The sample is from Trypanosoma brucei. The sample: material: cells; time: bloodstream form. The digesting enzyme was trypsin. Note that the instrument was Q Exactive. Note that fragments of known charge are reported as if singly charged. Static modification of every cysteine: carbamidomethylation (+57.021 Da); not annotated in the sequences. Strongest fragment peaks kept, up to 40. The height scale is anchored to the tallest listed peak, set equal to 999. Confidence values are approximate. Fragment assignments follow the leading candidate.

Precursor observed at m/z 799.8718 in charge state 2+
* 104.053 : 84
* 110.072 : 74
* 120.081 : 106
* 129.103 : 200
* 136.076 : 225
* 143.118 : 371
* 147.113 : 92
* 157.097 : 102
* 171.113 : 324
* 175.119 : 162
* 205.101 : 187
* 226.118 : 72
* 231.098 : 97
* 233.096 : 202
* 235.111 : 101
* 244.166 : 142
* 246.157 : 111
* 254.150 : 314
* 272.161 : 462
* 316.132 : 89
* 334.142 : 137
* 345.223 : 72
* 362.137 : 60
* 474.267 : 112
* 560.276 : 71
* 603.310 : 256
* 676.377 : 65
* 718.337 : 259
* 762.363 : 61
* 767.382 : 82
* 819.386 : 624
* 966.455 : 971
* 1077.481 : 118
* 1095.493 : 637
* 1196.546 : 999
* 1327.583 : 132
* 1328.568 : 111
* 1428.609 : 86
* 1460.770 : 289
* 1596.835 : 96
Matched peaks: y1 +R = 175.119 | y2 +A = 246.157 | y3 +V = 345.223 | y4 +E = 474.267 | y5 +E = 603.310 | y6 +D = 718.337 | y7 +T = 819.386 | y8 +F = 966.455 | y9 +E = 1095.493 | y10 +T = 1196.546 | y11 +M = 1327.583 | b2 +GI = 171.113 | b3 +T = 272.161 | y9-H2O = 1077.481 | b3-H2O = 254.150 | a2 = 143.118 | a3 = 244.166 | int(TM-CO) = 205.101 | int(TE) = 231.098 | int(TM) = 233.096 | int(TMT-H2O) = 316.132 | int(TMT) = 334.142 | int(MTE) = 362.137 | immonium M = 104.053 | immonium F = 120.081
Match: GITMTEFTDEEVAR
Probability correct: 99%
Other contenders: none
Modifications: none
Formula: C67H107N17O26S
Theoretical neutral mass: 1597.7294 Da
Error: -0.2 ppm
Intensity explained: 80%
Cleavages seen: 12 of 13
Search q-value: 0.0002
From protein: ADP-ribosylation factor GTPase activating protein, putative (Tb11.01.1230, Q383Y2)
Location: 56-69
Protein's organism: Trypanosoma brucei
Order taken from the database: G1-I2